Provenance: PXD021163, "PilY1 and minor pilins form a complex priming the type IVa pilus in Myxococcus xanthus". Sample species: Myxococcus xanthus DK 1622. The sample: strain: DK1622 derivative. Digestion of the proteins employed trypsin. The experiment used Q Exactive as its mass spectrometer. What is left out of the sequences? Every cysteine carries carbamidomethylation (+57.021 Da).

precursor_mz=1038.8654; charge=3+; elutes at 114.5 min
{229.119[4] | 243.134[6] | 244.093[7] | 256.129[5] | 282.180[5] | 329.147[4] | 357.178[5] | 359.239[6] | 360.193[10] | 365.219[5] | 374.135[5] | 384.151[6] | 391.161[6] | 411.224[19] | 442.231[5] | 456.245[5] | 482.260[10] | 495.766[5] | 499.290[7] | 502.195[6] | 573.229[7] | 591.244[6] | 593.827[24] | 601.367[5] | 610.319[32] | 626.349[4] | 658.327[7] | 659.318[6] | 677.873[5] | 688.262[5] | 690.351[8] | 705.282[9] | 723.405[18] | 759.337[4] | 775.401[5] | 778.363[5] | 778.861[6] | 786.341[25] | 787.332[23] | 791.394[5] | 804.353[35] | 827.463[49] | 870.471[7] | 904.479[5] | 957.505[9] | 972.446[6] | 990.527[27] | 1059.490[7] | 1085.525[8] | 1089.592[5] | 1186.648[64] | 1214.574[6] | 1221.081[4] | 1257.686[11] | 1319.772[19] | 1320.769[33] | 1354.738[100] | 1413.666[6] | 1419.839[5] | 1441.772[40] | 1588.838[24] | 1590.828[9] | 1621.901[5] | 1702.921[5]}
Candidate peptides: {"EFN(deam)QANVPALEAQLFSPAPVYPELEIAR": "80%", "EFNQ(deam)ANVPALEAQLFSPAPVYPELEIAR": "15%"}
These differ only in where the modification sits.
Protein match: Dipeptidyl-peptidase (MXAN_3774, Q1D5W7) | Position in protein: 424-451 | Taxon: Myxococcus xanthus | Neutral mass: 3113.574 Da
Fragment annotation under the best match:
y12	1354.74
y10	1186.65
y7	827.46
y13	1441.77
b7	804.35
int. PALEAQ	610.32
y8	990.53
b7-H2O	786.34
y14	1588.84
y10++	593.83
b7-NH3	787.33
int. PALE	411.22
y11	1257.69
int. PVY	360.19
int. PALEA	482.26
b6	705.28
b10	1085.53
int. N(deam)Q	244.09
b5-H2O	573.23
y3	359.24
b4-H2O	502.20
int. FN(deam)Q	391.16
b9	972.45
b5	591.24
b13	1413.67
b11	1214.57
int. LE	243.13
y5	601.37
y12++	677.87
int. SPA	256.13
y9	1089.59
int. PAPV	365.22
int. PAL	282.18
b3-H2O	374.14
y8++	495.77
b6-NH3	688.26
int. LEAQ	442.23
int. EAQ	329.15